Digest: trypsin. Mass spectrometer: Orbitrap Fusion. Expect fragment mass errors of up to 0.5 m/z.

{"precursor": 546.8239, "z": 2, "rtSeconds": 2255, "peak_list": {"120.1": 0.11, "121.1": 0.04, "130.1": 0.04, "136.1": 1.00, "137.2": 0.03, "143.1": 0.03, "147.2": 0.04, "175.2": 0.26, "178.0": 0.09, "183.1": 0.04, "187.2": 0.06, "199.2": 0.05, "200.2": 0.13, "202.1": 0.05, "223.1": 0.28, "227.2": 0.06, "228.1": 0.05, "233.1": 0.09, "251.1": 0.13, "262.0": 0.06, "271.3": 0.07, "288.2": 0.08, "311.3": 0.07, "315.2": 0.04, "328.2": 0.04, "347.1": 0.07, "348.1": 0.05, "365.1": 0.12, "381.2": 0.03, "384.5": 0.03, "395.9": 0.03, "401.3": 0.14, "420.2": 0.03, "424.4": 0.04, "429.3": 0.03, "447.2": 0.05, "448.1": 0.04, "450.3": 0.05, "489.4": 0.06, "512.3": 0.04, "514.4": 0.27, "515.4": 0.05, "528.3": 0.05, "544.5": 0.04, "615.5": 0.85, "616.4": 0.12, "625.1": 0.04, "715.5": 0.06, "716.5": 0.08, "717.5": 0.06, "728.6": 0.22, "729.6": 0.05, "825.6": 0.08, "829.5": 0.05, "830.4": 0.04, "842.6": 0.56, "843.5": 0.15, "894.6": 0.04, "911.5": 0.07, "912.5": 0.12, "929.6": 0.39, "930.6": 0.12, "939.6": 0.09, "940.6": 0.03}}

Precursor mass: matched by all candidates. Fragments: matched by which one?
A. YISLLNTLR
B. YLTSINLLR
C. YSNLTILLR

Chosen: C (YSNLTILLR). The number of matched b and y ions is 6 for A, 7 for B and 10 for C.

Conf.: 99%
Fragment matches: 175.2 (y1), 223.1 (a2), 233.1 (b2-H2O), 251.1 (b2), 271.3 (y2-NH3), 288.2 (y2), 347.1 (b3-H2O), 365.1 (b3), 401.3 (y3), 450.3 (a4), 514.4 (y4), 515.4 (y4 isotope), 615.5 (y5), 616.4 (y5 isotope), 728.6 (y6), 729.6 (y6 isotope), 825.6 (y7-NH3), 842.6 (y7), 843.5 (y7 isotope), 911.5 (y8-H2O), 912.5 (y8-NH3), 929.6 (y8), 930.6 (y8 isotope)